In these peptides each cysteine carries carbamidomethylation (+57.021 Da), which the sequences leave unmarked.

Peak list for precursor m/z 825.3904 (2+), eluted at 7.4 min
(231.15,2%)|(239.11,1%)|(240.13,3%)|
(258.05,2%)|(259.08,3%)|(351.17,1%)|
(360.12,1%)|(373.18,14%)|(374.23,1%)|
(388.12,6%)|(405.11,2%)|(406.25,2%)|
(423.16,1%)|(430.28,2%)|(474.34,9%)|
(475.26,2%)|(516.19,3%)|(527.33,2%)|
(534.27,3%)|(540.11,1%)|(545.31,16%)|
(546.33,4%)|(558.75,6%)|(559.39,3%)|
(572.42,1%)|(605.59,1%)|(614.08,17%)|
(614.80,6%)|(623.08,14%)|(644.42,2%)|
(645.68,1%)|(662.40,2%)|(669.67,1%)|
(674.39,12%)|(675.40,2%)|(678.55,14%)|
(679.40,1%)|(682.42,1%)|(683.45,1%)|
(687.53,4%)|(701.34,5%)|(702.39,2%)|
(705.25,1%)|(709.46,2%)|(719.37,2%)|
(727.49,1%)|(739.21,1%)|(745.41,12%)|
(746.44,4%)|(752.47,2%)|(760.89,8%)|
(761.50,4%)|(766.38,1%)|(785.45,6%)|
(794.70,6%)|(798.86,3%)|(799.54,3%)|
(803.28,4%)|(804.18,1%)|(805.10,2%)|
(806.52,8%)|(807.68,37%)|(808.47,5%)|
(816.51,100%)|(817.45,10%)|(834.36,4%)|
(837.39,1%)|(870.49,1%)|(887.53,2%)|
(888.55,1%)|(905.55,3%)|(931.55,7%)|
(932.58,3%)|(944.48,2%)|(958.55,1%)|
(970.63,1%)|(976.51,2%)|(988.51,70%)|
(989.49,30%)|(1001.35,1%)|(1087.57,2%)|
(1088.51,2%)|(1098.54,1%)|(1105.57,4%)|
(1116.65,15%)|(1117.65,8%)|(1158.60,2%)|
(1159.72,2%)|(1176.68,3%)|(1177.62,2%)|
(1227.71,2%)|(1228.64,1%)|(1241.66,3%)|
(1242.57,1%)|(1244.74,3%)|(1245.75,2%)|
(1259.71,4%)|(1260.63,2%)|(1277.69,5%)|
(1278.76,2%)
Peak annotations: 988.51 [y10+], 989.49 [y10+ isotope], 614.08 [y12-H2O++], 545.31 [y5+], 1116.65 [y11+], 678.55 [y13-H2O++], 623.08 [y12++], 373.18 [y3+], 745.41 [y7+], 674.39 [y6+], 474.34 [y4+], 1117.65 [y11+ isotope], 760.89 [y14++], 931.55 [y9+], 388.12 [b3-H2O+], 701.34 [b6-H2O+], 1277.69 [b12+], 1259.71 [b12-H2O+], 687.53 [y13++], 546.33 [y5+ isotope], 746.44 [y7+ isotope], 1105.57 [b10+], 834.36 [b7+], 1244.74 [y12+], 1176.68 [b11+], 905.55 [b8+], 516.19 [b4-H2O+], 932.58 [y9+ isotope], 534.27 [b4+], 887.53 [b8-H2O+], 719.37 [b6+], 475.26 [y4+ isotope], 675.40 [y6+ isotope], 1177.62 [b11+ isotope], 1278.76 [b12+ isotope], 1245.75 [y12+ isotope], 374.23 [y3+ isotope], 888.55 [b8-H2O+ isotope]
Shortlist:
1) EFEQKGDAAEATPTR [0.99]
Modifications: none
Share of listed intensity explained: 54%
Bond coverage: 12 of 14
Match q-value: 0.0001
Taxon: Trypanosoma brucei

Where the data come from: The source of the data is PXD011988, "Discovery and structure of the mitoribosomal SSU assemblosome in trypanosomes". This sample is of Trypanosoma brucei brucei TREU927 origin. The sample: strain: TREU927; material: affinity-purified mitoribosomal small subunit assembly intermediate. The peptides come from proteins digested with trypsin. MS used: LTQ Orbitrap Elite. Low-resolution MS/MS; allow 0.5 m/z on fragment masses.